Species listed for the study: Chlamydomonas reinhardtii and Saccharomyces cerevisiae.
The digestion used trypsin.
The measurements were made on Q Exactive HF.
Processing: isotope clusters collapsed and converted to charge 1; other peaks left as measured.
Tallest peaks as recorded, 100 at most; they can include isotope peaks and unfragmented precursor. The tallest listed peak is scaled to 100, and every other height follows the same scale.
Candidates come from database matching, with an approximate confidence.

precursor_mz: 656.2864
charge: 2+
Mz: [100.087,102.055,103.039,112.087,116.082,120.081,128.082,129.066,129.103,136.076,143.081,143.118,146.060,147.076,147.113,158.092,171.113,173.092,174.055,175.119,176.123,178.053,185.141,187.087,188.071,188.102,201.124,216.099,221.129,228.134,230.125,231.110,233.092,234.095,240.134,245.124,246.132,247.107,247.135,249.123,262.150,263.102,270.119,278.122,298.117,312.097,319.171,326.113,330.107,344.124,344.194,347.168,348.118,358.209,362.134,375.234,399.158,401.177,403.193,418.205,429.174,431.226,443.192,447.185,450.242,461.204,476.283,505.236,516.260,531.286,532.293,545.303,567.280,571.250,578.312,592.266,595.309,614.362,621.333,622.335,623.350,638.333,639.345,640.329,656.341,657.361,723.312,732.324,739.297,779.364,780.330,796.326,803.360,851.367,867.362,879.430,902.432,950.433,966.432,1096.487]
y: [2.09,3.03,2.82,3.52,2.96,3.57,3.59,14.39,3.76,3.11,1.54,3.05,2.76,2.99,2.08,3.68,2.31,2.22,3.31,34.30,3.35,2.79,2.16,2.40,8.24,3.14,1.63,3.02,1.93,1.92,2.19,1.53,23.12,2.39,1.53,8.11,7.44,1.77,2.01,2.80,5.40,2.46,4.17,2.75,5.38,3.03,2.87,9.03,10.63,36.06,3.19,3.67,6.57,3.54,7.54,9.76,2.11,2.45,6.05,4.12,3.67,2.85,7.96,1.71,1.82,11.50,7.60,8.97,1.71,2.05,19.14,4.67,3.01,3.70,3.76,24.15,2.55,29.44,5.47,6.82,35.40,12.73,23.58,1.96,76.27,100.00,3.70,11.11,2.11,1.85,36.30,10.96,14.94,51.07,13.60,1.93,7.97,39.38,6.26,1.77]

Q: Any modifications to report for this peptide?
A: Yes, it bears oxidation on M8.

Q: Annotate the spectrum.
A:
- 175.119: y1+
- 418.205: y3+
- 723.312: y6+
- 851.367: y7+
- 348.118: b3+
- 461.204: b4+
- 158.092: y1-NH3+
- 401.177: y3-NH3+
- 330.107: b3-H2O+
- 443.192: b4-H2O+
- 571.250: b5-H2O+
- 102.055: imm. E
- 112.087: imm. R-NH3
- 176.123: y1+ M+1

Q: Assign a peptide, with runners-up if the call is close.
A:
#1 MSEIQASM(+15.99)DQR | 90%

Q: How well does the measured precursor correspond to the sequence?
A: The calculated m/z equals 656.2870; accordingly, the error equals -0.9 ppm.

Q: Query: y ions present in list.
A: y1, y3, y6 and y7.

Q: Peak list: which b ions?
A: b3 and b4.